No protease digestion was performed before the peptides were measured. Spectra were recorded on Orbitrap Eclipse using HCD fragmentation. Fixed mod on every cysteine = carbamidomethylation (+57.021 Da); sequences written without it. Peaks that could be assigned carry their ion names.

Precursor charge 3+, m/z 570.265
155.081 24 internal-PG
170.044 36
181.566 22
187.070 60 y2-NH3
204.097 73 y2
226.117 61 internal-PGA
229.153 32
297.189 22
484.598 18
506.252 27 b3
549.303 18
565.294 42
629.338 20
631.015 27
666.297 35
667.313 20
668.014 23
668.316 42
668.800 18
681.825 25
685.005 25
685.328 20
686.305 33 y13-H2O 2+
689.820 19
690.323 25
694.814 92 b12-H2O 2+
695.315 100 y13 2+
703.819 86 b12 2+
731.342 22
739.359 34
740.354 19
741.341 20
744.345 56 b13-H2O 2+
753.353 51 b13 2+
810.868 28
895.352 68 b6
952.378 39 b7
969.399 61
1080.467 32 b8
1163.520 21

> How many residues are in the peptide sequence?
Number of residues: 15.

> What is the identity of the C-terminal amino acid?
A = alanine.

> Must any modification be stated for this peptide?
No, none to report.

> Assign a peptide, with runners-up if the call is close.
RYWCNDGKTPGAVNA
ID confidence: 0.99

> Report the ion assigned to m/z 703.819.
The peak at m/z 703.819 comes from b12 2+, that is, the first 12 residues (RYWCNDGKTPGA), charge 2+.

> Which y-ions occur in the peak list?
y2 and y13.

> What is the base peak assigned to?
m/z 695.315: y13 2+, the last 13 residues (WCNDGKTPGAVNA), charge 2+.

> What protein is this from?
Lysozyme C (LYZ, P61626), residues 80 to 94.